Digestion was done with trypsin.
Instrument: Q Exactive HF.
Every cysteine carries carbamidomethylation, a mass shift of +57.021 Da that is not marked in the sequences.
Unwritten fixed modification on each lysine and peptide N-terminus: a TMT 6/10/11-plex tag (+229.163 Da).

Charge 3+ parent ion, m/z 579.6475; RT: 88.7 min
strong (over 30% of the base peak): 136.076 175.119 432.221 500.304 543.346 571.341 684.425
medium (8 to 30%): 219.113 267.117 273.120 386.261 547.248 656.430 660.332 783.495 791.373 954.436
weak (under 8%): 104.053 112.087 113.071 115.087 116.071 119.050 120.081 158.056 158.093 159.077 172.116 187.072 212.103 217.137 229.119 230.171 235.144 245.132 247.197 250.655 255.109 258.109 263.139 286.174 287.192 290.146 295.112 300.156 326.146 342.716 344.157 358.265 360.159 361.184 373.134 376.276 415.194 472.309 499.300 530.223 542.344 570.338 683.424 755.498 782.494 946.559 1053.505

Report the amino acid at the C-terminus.
R, arginine.

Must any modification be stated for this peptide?
Negative.

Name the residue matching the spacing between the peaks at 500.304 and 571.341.
A gap of 71.037 fits alanine (A), residue mass 71.037.

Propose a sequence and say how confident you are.
GVNAIVYMIDAADR
Reliability: 0.99

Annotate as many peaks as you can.
571.341 (b4), 500.304 (b3), 684.425 (b5), 136.076 (immonium Y), 432.221 (y4), 175.119 (y1), 543.346 (a4), 783.495 (b6), 660.332 (y6), 547.248 (y5), 954.436 (y8), 656.430 (a5), 791.373 (y7), 386.261 (b2), 267.117 (YM-CO internal), 273.120 (y2-NH3), 230.171 (cleaved tag), 158.093 (y1-NH3), 1053.505 (y9), 235.144 (VY-CO internal), 187.072 (DA internal), 104.053 (immonium M), 217.137 (MI-CO internal), 263.139 (VY internal), 472.309 (a3), 344.157 (y3-NH3), 358.265 (a2), 287.192 (b1), 295.112 (YM internal), 300.156 (IDA internal), 229.119 (ID internal), 360.159 (MID internal), 361.184 (y3), 946.559 (b7), 258.109 (DAA internal), 415.194 (y4-NH3), 112.087 (immonium R-NH3), 530.223 (y5-NH3), 159.077 (DA-CO internal), 290.146 (y2), 755.498 (a6), 245.132 (MI internal), 373.134 (DAAD internal)

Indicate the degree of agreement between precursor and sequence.
Referenced to the computed m/z of 579.6449, the error is +4.4 ppm.

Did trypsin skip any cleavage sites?
Missed cleavages: none.